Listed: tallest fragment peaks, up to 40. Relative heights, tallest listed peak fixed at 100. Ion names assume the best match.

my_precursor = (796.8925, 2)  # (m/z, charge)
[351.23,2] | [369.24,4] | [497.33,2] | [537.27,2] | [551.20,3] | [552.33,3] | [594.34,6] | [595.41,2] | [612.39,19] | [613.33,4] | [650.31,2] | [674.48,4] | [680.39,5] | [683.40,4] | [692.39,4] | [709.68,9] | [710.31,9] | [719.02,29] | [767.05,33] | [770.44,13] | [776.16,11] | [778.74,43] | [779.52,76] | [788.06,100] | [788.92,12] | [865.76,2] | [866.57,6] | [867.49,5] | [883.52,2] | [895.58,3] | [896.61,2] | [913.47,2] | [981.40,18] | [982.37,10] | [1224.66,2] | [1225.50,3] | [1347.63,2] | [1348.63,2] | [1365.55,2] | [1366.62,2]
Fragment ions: [(369.24, "y3 +PPR"), (612.39, "y5 +SR"), (913.47, "y8 +GED"), (683.40, "y12^2+"), (551.20, "b5"), (680.39, "b6 +E"), (866.57, "b8 +GE"), (981.40, "b9 +D"), (1224.66, "b11 +SR"), (351.23, "y3-H2O"), (594.34, "y5-H2O"), (895.58, "y8-H2O"), (1347.63, "y12-H2O"), (674.48, "y12-H2O^2+"), (710.31, "y6-NH3 or b13^2+"), (788.06, "parent-H2O^2+"), (613.33, "y5 iso1"), (896.61, "y8-H2O iso1"), (982.37, "b9 iso1")]
Sequence: ARPPEEGEDSRPPR
Confidence: confident
Mods: none | Elemental formula: C65H105N23O24 | Calculated monoisotopic mass: 1591.7703 Da | Mass error: +0.1 ppm | Intensity explained: 44% | Cleavages seen: 6 of 13 | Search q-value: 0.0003

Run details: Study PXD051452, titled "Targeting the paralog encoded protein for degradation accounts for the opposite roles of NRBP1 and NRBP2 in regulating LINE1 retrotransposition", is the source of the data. Sample species: Homo sapiens. Sample details: strain: MCF-7; material: cells; extract: immunoprecipitate, in-gel trypsin digest. Protease for the digest: trypsin. Fragment m/z values are accurate only to about 0.5.